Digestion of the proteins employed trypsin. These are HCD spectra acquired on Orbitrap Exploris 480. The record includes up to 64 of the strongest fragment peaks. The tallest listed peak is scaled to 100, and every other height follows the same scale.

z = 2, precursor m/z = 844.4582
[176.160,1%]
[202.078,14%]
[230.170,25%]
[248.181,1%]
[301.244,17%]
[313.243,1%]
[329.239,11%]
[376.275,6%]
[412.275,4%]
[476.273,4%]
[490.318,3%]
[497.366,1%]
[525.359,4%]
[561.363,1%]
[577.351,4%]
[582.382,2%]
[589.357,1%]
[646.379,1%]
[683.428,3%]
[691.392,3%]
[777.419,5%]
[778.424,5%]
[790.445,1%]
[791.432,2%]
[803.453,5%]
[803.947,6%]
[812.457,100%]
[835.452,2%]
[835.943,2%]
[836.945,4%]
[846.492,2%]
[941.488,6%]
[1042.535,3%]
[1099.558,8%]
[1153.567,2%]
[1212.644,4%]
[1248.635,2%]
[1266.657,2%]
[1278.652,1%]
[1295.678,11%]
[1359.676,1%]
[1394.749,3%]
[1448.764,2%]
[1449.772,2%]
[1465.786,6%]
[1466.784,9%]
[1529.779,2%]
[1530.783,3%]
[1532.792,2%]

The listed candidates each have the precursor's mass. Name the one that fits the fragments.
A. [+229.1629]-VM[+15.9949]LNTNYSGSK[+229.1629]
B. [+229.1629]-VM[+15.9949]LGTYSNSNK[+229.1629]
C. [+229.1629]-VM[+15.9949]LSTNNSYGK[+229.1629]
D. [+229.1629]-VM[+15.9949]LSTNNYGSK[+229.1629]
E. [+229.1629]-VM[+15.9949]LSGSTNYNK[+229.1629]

Answer B: [+229.1629]-VM[+15.9949]LGTYSNSNK[+229.1629].

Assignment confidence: confident
Fragment assignments: 230.170 cleaved tag, 301.244 a1, 329.239 b1, 376.275 y1, 412.275 b2-CH4SO, 476.273 b2, 490.318 y2, 525.359 b3-CH4SO, 561.363 a3, 577.351 y3, 582.382 b4-CH4SO, 589.357 b3, 646.379 b4, 683.428 b5-CH4SO, 691.392 y4, 778.424 y5, 812.457 precursor-CH4SO++, 835.452 precursor-H2O++, 835.943 precursor-NH3++, 846.492 b6-CH4SO, 941.488 y6, 1042.535 y7, 1099.558 y8, 1212.644 y9, 1248.635 b10-CH4SO, 1295.678 y10-CH4SO, 1359.676 y10